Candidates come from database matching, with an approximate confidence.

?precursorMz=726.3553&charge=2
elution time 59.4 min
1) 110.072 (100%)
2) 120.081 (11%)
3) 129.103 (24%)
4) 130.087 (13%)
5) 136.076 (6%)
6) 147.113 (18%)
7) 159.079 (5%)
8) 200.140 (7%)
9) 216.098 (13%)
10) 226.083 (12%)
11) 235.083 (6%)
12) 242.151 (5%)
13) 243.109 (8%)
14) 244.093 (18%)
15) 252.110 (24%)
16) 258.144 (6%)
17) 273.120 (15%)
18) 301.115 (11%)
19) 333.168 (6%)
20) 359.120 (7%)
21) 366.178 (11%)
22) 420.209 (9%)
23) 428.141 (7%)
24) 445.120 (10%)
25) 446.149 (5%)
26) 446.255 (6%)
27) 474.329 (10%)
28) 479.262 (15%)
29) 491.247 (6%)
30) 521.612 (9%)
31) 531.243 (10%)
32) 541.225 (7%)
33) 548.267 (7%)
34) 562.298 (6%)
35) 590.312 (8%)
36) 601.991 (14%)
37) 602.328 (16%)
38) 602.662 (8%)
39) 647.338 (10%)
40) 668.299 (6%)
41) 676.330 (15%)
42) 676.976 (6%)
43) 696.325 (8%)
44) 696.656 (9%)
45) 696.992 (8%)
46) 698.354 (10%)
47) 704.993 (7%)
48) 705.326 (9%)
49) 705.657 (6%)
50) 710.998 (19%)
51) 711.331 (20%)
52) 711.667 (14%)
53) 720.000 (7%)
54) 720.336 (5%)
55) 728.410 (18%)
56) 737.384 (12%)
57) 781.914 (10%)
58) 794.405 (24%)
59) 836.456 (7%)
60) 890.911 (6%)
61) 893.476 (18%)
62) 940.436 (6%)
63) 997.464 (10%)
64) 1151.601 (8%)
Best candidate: NEDSLVFVQTD(cam)K (likely)
Fragment annotation:
120.081,imm F
129.103,y1-H2O
130.087,y1-NH3
147.113,y1
216.098,a2
226.083,b2-H2O
244.093,b2
359.120,b3
420.209,y3
428.141,b4-H2O
446.149,b4
531.243,y4-NH3
541.225,b5-H2O
548.267,y4
647.338,y5
794.405,y6
893.476,y7

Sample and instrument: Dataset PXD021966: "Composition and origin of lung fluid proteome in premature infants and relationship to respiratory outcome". The specimen is from Homo sapiens. Sample details: material: blood plasma; clinical group: intubated premature infant with lung injury. The proteins had been digested by trypsin. Spectra from Q Exactive, fragmentation method HCD.